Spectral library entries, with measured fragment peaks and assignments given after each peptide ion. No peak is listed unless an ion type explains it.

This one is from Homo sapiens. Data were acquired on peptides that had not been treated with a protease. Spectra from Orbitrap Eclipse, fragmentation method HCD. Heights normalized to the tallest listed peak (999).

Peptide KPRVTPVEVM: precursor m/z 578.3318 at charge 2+
102.055	51	immonium E
104.053	33	immonium M
150.058	305	y_1
226.155	266	b_2
249.127	256	y_2
326.171	49	internal PVE
331.211	51	b_6-H2O++
340.216	37	b_6++
389.751	151	b_7++
427.216	32	internal TPVE
445.267	81	b_8-H2O++
445.760	86	b_8-NH3++
454.272	826	b_8++
477.238	34	y_4
494.801	38	b_9-H2O++
503.806	390	b_9++
564.365	48	b_5-H2O
582.373	51	b_5
750.500	84	a_7
778.494	235	b_7
879.541	83	a_8
890.512	48	b_8-NH3
907.536	999	b_8
978.608	72	a_9
1006.604	133	b_9
1027.560	49	y_9
Certainty: high, 99%

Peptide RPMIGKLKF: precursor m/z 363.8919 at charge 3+
104.053	104	immonium M
112.087	80	immonium R-NH3
120.081	775	immonium F
166.086	135	y_1
193.105	83	b_3++
237.135	117	b_2-NH3
254.161	784	b_2
277.155	56	y_2-NH3
294.182	258	y_2
299.208	226	internal IGK
357.207	277	a_3
367.192	216	b_3-H2O
368.176	59	b_3-NH3
385.202	999	b_3
389.743	52	b_7-H2O++
398.747	55	b_7++
407.266	70	y_3
412.293	81	internal IGKL
427.304	61	internal GKLK
527.310	70	a_5
555.307	142	b_5
592.382	207	y_5
683.401	89	b_6
768.490	118	a_7
796.487	48	b_7
Certainty: high, 99%

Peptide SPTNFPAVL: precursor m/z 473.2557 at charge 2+
132.102	801	y_1
157.098	56	a_2
185.092	59	b_2
231.170	180	y_2
268.166	75	internal PAV
295.141	57	internal PTN-H2O
313.151	170	internal PTN
316.165	36	internal FPA
363.165	48	internal TNF
382.173	136	b_4-H2O
383.156	56	b_4-NH3
399.261	38	y_4
400.183	246	b_4
460.219	125	internal PTNF
519.256	296	a_5
529.240	162	b_5-H2O
530.225	114	b_5-NH3
547.251	999	b_5
627.278	38	b_6-NH3
644.305	61	b_6
687.345	72	a_7
697.328	115	b_7-H2O
698.315	175	b_7-NH3
715.341	440	b_7
797.385	40	b_8-NH3
814.409	90	b_8
Certainty: high, 98%

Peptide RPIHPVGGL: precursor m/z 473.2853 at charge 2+
110.071	126	immonium H
132.102	155	y_1
189.124	42	y_2
252.656	155	b_4++
254.150	41	internal PVG
254.162	43	b_2
301.183	167	b_5++
345.214	32	y_4
350.717	139	b_6++
367.246	68	b_3
379.228	101	b_7++
407.739	91	b_8++
442.267	226	y_5
445.257	36	internal PIHP
476.310	186	a_4
504.305	999	b_4
672.431	35	a_6
700.424	37	b_6
Certainty: high, 99%